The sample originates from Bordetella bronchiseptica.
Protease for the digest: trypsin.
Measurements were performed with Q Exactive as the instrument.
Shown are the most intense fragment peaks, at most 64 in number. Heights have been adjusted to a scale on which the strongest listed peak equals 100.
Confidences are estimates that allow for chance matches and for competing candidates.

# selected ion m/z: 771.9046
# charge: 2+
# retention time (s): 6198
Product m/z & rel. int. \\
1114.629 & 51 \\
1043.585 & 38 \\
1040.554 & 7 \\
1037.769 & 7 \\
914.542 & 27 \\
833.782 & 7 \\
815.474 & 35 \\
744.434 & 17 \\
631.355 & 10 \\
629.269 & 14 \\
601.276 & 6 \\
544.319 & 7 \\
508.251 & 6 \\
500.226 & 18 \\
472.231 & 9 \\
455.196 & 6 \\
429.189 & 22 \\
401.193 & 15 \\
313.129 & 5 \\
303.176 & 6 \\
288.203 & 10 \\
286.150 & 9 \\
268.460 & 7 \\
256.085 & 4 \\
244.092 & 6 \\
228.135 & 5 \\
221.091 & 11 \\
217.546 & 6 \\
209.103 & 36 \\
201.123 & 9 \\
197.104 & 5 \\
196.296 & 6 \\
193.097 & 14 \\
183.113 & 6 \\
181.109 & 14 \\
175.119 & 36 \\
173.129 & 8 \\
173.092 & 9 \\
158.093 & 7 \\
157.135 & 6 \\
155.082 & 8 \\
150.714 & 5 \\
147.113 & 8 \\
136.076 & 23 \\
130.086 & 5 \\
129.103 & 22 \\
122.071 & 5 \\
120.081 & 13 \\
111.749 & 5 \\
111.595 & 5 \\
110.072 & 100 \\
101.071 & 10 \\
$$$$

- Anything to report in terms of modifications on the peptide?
  No, none to report.

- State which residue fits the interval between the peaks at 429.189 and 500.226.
  Between the peaks lies a gap of 71.037, matching alanine (A), for which the residue mass is 71.037.

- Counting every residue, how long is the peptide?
  Residues: 15.

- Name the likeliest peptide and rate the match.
  GYAHAEVALSAGIQR
Posterior probability: 0.99

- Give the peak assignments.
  [(175.12, "y1"), (303.18, "y2"), (544.32, "y5"), (631.36, "y6"), (744.43, "y7"), (815.47, "y8"), (914.54, "y9"), (1043.59, "y10"), (1114.63, "y11"), (221.09, "b2"), (429.19, "b4"), (500.23, "b5"), (629.27, "b6"), (158.09, "y1-NH3"), (286.15, "y2-NH3"), (193.10, "a2"), (401.19, "a4"), (472.23, "a5"), (601.28, "a6"), (173.13, "internal-LS-CO"), (181.11, "internal-AH-CO"), (183.11, "internal-LS-H2O"), (201.12, "internal-LS"), (209.10, "internal-AH"), (101.07, "immonium Q"), (110.07, "immonium H"), (136.08, "immonium Y")]